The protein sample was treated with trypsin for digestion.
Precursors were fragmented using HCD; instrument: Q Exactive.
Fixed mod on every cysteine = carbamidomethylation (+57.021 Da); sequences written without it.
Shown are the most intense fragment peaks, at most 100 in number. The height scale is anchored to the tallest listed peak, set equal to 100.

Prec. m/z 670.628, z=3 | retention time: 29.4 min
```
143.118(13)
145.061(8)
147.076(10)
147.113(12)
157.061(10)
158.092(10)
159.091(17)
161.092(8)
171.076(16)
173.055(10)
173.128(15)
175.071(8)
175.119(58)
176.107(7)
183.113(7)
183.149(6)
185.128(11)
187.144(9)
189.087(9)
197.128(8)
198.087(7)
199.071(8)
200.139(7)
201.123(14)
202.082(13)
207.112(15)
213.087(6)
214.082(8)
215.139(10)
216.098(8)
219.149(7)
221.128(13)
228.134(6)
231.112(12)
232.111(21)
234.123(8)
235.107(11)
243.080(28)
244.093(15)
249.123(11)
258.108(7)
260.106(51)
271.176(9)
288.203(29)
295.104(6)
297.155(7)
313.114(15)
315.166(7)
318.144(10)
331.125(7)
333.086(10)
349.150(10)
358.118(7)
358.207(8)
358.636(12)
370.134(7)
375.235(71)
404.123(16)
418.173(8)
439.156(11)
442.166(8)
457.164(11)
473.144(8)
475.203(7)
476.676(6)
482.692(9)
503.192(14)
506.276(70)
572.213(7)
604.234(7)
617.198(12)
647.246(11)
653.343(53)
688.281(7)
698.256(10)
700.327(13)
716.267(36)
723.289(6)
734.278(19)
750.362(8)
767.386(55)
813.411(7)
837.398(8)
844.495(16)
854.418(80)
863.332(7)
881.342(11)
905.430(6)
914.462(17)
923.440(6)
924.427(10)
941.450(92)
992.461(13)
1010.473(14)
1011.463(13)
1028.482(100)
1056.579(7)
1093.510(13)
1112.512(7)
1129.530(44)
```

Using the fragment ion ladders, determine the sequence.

Precursor at m/z 670.628 and 3+, hence neutral mass 2008.862 Da.

y-ion series, C-terminus onward, starting at 19.018 (water plus a proton):
y1 175.119: +156.101 = R
y2 288.203: +113.084 = L/I
y3 375.235: +87.032 = S
y4 506.276: +131.041 = M
y5 653.343: +147.067 = F
y6 767.386: +114.043 = N
y7 854.418: +87.032 = S
y8 941.450: +87.032 = S
y9 1028.482: +87.032 = S
y10 1129.530: +101.048 = T
Last y -> MH+ (whole peptide): 880.34 = a gap that this step does not resolve

We read the b series from the N-terminus, starting from a proton (1.007):
b2 260.106: +259.099 = a gap that fits C(+57.02) + V, or M + Q (order open)
b 503.192: +243.086 = a gap that fits D + Q, or E + N, or G + W (order open)
b 647.246: +144.054 = a gap that fits G + S (order open)
b 734.278: +87.032 = S
b 881.342: +147.064 = F

Partial sequence: [259.099 Da][243.086 Da][144.054 Da]SFTSSSNFMSLR. L is written for L/I.

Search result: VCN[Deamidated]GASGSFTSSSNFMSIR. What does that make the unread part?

The gap of 259.099 is VC[Carbamidomethyl], calculated 259.099.
The gap of 243.086 is N[Deamidated]GA, calculated 243.086.
The gap of 144.054 is SG, calculated 144.053.
Its calculated mass is 2008.862 Da, and the precursor gives 2008.862.

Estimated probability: 95%
Peak assignments:
internal SG: 145.06
internal SS-CO: 147.08
internal SS-H2O: 157.06
y1-NH3: 158.09
internal TS-CO: 161.09
internal TS-H2O: 171.08
internal N[Deamidated]G: 173.06
internal SI-CO: 173.13
internal SS: 175.07
y1: 175.12
internal SI-H2O: 183.11
internal TS: 189.09
internal GAS-H2O: 198.09
internal SI: 201.12
internal SN: 202.08
internal SF-CO: 207.11
internal GAS: 216.10
internal FT-CO: 221.13
internal FT-H2O: 231.11
a2: 232.11
internal SF: 235.11
internal N[Deamidated]GA: 244.09
internal FT: 249.12
b2: 260.11
y2-NH3: 271.18
y2: 288.20
internal N[Deamidated]GAS: 331.13
internal CN[Deamidated]G: 333.09
internal SNF: 349.15
y3-NH3: 358.21
y3: 375.24
internal CN[Deamidated]GA: 404.12
b5: 503.19
y4: 506.28
b6-H2O: 572.21
b7: 647.25
y5: 653.34
b8-H2O: 716.27
b8: 734.28
y6-NH3: 750.36
y6: 767.39
y7-NH3: 837.40
y7: 854.42
b9-H2O: 863.33
b9: 881.34
y8-H2O: 923.44
y8-NH3: 924.43
y8: 941.45
y9-H2O: 1010.47
y9-NH3: 1011.46
y9: 1028.48
y10-NH3: 1112.51
y10: 1129.53